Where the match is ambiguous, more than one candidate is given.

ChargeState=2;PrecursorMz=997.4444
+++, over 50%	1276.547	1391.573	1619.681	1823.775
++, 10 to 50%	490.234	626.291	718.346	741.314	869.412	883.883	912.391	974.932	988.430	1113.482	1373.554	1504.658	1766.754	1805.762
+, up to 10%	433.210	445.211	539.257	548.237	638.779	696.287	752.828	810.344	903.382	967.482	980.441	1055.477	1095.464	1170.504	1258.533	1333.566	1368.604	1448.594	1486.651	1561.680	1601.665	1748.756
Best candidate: [+57.0215]-IGFDLDYDEKDSSYNR (90%)
Modifications: carbamidomethylation on the N-terminus | Molecular formula: C86H124N22O33 | Monoisotopic mass: 1992.8701 Da | Precursor mass error: +2.1 ppm | Backbone bonds with an ion: 11 of 15 | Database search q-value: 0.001
Peaks accounted for: int GFDL = 433.210, b4 = 490.234, y4 = 539.257, y9-H2O(2+) = 548.237, y5 = 626.291, y10(2+) = 638.779, y11(2+) = 696.287, b6 = 718.346, y6 = 741.314, y12(2+) = 752.828, y13(2+) = 810.344, y7 = 869.412, y14(2+) = 883.883, y15-H2O(2+) = 903.382, y15(2+) = 912.391, y8-H2O = 980.441, p-H2O(2+) = 988.430, y9-H2O = 1095.464, y9 = 1113.482, y10-H2O = 1258.533, y10 = 1276.547, b11 = 1368.604, y11-H2O = 1373.554, y11 = 1391.573, y12-H2O = 1486.651, y12 = 1504.658, y13-H2O = 1601.665, y13 = 1619.681, y14-H2O = 1748.756, y14 = 1766.754, y15-H2O = 1805.762, y15 = 1823.775

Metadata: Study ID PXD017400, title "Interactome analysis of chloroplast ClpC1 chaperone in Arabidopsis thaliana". Sample from Arabidopsis thaliana. The protease used was trypsin. Acquired on Q Exactive.